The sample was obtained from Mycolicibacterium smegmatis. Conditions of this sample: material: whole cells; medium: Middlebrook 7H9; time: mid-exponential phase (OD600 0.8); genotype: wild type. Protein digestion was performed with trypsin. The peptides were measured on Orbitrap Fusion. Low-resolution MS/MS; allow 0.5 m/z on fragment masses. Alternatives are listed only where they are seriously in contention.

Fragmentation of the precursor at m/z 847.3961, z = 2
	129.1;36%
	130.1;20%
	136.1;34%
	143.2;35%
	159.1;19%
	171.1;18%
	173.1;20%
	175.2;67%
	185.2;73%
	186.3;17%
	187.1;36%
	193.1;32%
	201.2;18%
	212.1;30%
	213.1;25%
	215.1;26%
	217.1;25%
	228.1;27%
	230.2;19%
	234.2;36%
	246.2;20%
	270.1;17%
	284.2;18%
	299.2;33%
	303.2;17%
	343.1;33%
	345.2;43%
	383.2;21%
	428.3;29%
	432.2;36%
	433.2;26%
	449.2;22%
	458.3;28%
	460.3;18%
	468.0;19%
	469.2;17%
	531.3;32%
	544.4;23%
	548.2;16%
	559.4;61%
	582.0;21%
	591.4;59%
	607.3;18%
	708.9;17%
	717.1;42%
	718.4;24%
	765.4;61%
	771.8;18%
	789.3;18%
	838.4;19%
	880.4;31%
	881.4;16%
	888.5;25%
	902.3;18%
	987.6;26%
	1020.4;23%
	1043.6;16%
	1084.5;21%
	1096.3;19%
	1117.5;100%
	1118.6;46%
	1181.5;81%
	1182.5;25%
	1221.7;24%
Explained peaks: y1 (175.2) | y2 (246.2) | y3 (345.2) | y4 (460.3) | y5 (607.3) | y7 (765.4) | y8 (880.4) | y10 (1084.5) | y11 (1181.5) | y11++ (591.4) | b2 (171.1) | b3 (284.2) | y2-H2O (228.1) | a2 (143.2) | p-H2O++ (838.4) | y8 iso1 (881.4) | y11 iso1 (1182.5)
Call: GLINDPGM[Oxidation]DGTFDVAR
Match confidence: firm, 99%
Alternative assignments: none in contention
Chemical formula: C71H112N20O26S | Calculated mass: 1692.7777 Da | Mass error: -0.1 ppm | Intensity explained: 30% | Bonds covered: 11 of 15 | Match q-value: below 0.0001 | Protein's organism: Mycolicibacterium smegmatis | Precursor neutral mass: 1692.778 Da | Order taken from the database: G1-L2, N4-D5, G7-M8, G10-T11